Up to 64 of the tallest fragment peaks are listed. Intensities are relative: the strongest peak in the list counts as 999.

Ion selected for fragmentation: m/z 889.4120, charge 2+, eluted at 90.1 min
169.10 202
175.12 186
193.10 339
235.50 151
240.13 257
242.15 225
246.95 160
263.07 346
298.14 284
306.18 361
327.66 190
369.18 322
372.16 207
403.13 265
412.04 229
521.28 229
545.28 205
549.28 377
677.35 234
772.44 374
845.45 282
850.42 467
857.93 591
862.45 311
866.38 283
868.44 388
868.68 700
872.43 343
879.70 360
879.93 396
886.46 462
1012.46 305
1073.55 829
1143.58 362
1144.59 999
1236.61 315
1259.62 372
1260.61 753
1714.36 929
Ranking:
#1 M(+15.99)DGTVDAWDILQNQR: probable, 90%
Elemental formula: C74H116N22O27S | Intensity explained: 13% | Bonds covered: 5 of 14 | Residues the ladder does not order: M1-D2, G3-D6, A7-W8, D9-L11, Q12-Q14
Peak identities:
169.10 202 unassigned
175.12 186 y1
193.10 339 unassigned
235.50 151 unassigned
240.13 257 unassigned
242.15 225 unassigned
246.95 160 unassigned
263.07 346 b2
298.14 284 unassigned
306.18 361 unassigned
327.66 190 unassigned
369.18 322 unassigned
372.16 207 unassigned
403.13 265 b4-H2O
412.04 229 unassigned
521.28 229 unassigned
545.28 205 y4
549.28 377 unassigned
677.35 234 unassigned
772.44 374 unassigned
845.45 282 unassigned
850.42 467 unassigned
857.93 591 unassigned
862.45 311 unassigned
866.38 283 unassigned
868.44 388 unassigned
868.68 700 unassigned
872.43 343 unassigned
879.70 360 unassigned
879.93 396 unassigned
886.46 462 y7
1012.46 305 unassigned
1073.55 829 unassigned
1143.58 362 y9
1144.59 999 unassigned
1236.61 315 unassigned
1259.62 372 unassigned
1260.61 753 unassigned
1714.36 929 unassigned

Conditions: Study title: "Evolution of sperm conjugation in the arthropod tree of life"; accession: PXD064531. Sample conditions: organism: Cuerna striata; material: spermatostyles (pooled from several males); extract: SDS-PAGE gel slice, in-gel tryptic digest; fraction: gel slice 3. Protease: trypsin. Instrument for these spectra: Orbitrap Fusion Lumos.